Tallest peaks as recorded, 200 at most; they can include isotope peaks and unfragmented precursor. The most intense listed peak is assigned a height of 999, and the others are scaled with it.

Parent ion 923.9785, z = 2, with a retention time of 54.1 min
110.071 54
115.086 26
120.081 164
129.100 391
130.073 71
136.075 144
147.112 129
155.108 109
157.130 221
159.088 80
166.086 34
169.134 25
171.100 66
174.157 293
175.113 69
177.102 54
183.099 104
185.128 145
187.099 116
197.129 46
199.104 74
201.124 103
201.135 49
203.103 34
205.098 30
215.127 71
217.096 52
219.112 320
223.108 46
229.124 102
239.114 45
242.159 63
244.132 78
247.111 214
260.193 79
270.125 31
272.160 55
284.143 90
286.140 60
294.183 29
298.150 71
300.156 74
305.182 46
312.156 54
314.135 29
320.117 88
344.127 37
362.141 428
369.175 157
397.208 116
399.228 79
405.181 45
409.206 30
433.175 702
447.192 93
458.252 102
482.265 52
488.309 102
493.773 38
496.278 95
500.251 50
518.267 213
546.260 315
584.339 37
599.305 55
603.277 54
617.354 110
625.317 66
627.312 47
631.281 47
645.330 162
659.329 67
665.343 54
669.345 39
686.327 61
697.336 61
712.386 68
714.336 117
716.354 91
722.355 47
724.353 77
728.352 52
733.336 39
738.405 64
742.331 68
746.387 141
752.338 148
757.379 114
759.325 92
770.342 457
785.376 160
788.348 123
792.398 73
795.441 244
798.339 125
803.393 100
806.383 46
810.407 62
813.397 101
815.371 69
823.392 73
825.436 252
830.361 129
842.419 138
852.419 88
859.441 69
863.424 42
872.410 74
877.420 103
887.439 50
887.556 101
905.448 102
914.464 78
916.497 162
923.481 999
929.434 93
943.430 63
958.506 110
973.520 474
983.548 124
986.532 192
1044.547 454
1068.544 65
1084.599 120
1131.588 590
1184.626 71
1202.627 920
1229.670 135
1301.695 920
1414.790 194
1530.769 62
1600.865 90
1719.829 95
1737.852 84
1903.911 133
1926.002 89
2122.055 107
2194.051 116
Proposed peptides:
#1 M(ox)VDAIVASAGGIEEDIIK (prob. 99%)
Bond coverage: 14 of 17 | Neutral mass: 1845.942 Da | Order not shown by the fragments: M1-V2, G11-I12, D15-I16
Identified fragments: y12 (1202.627) | y13 (1301.695) | b4 (433.175) | y11 (1131.588) | y9 (973.520) | y10 (1044.547) | b3 (362.141) | a2 (219.112) | b5 (546.260) | b2 (247.111) | a5 (518.267) | y14 (1414.790) | b6 (645.330) | y8 (916.497) | b8-H2O (785.376) | b4-CH4SO (369.175) | internal-AI (185.128) | y6 (746.387) | y1 (147.112) | y5 (617.354) | y4 (488.309) | b8 (803.393) | b7 (716.354) | y16 (1600.865) | y2 (260.193) | internal-DAI (300.156) | y16-NH3^2 (792.398) | y12-H2O (1184.626) | internal-VDA (286.140) | b6-H2O (627.312) | a4 (405.181) | b3-H2O (344.127)

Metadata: Digestion protease: trypsin.